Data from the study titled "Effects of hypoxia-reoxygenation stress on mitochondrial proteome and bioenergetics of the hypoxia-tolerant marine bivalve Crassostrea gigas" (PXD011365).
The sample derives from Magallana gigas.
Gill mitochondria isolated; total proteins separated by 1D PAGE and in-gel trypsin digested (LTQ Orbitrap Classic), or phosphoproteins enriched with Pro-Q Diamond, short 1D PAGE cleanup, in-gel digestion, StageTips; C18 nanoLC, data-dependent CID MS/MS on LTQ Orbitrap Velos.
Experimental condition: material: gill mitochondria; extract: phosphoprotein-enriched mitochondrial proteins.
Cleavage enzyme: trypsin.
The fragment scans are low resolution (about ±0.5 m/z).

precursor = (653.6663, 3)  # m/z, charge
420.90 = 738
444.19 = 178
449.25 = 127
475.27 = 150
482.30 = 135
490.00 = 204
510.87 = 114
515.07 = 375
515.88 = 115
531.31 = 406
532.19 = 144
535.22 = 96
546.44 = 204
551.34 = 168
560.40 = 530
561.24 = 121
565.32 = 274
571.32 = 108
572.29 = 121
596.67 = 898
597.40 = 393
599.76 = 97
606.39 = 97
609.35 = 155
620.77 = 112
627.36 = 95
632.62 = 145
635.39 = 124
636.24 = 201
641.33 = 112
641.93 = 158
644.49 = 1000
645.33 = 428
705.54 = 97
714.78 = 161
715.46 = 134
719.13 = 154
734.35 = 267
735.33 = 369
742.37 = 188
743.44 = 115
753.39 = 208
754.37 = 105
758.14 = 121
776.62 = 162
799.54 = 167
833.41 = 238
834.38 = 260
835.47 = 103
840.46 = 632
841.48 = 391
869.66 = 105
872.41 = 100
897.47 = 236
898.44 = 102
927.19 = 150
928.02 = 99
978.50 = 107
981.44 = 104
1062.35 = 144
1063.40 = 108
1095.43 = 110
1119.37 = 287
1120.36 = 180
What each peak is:
444.19: y4
531.31: y5 +S
644.49: y6 +I
743.44: y7 +V
840.46: y8 +P
420.90: y8++
897.47: y9 +G
449.25: y9++
834.38: b9
475.27: b10++ +D
560.40: b12++ +LG
714.78: b15++ +PVI
735.33: a8
532.19: y5 M+1
645.33: y6 M+1
835.47: b9 M+1
841.48: y8 M+1
898.44: y9 M+1
Match: VN(deam)AGHEPGADLGPVISPEAK
P(correct): 90%
Modifications: deamidation on N2
Elemental formula: C85H135N23O30
Mass error: +1.3 ppm
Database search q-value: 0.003
Precursor neutral mass: 1957.977 Da